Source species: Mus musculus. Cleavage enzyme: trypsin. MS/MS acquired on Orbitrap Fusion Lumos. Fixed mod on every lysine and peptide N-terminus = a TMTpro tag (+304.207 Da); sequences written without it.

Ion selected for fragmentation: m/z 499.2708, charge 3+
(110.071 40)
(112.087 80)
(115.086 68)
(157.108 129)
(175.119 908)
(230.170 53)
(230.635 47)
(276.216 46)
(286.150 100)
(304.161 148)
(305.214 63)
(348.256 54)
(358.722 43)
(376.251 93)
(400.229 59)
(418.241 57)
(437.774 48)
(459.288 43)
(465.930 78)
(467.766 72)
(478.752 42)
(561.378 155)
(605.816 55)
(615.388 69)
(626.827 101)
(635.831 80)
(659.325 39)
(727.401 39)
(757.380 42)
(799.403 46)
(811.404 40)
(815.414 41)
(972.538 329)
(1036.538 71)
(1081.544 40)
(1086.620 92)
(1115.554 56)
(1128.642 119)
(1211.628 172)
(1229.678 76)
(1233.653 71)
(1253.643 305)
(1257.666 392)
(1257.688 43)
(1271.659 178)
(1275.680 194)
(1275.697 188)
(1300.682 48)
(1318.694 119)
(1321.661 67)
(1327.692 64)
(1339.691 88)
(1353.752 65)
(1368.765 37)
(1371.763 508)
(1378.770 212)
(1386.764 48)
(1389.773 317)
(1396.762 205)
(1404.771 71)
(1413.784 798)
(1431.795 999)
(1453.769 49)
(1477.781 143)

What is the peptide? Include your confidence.
AM(ox)RELDRER
Reliability: 98%

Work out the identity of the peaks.
immonium R-NH3 at 112.087; y1-H2O at 157.108; y1 at 175.119; y3 2+ at 230.635; y2-H2O at 286.150; y2 at 304.161; intact tag at 305.214; a1 at 348.256; b1 at 376.251; b2-CH4SO at 459.288; y7-NH3 2+ at 478.752; b3-CH4SO at 615.388; y6-H2O at 799.403; b6-CH4SO at 972.538; b6 at 1036.538; b7-CH4SO at 1128.642; b8-CH4SO at 1257.688

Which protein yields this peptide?
Charged multivesicular body protein 2a (Chmp2a, Q9DB34), residues 25 to 33.

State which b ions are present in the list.
b1 and b6.

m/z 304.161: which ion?
m/z 304.161 is y2: the last 2 residues (ER), charge 1+.

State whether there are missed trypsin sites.
2: after R3 and R7.